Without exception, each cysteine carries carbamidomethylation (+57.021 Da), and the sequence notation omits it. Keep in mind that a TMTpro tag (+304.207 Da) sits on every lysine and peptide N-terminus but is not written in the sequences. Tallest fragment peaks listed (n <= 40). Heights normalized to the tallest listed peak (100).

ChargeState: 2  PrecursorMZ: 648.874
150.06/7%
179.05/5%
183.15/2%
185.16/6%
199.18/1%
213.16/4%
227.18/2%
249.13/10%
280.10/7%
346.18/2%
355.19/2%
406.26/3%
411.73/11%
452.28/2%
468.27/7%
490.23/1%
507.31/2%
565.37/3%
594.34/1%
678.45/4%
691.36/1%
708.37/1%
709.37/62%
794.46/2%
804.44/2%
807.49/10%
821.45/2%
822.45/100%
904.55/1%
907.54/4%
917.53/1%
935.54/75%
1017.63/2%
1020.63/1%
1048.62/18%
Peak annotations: y1 (150.06); y2 (249.13); b1 (406.26); b2 (507.31); b3 (594.34); b4 (709.37); b5 (822.45); b6 (935.54); b7 (1048.62); b4-H2O (691.36); b5-H2O (804.44); b6-H2O (917.53); a5 (794.46); a6 (907.54); a7 (1020.63); int(LV-CO) (185.16); int(LL-CO) (199.18); int(LV) (213.16); int(LL) (227.18)
Peptide matches:
#1 TTSDLLLVM, probability 99%
Calculated monoisotopic mass: 1295.7331 Da
Protein's organism: Mus musculus
Observed mass: 1295.733 Da

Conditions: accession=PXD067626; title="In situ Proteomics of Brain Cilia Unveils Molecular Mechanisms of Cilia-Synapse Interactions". The sample was obtained from Mus musculus. Sample details: extract: streptavidin-enriched biotinylated proteins; fraction: fraction 6. enzyme=trypsin. Fragmentation = HCD.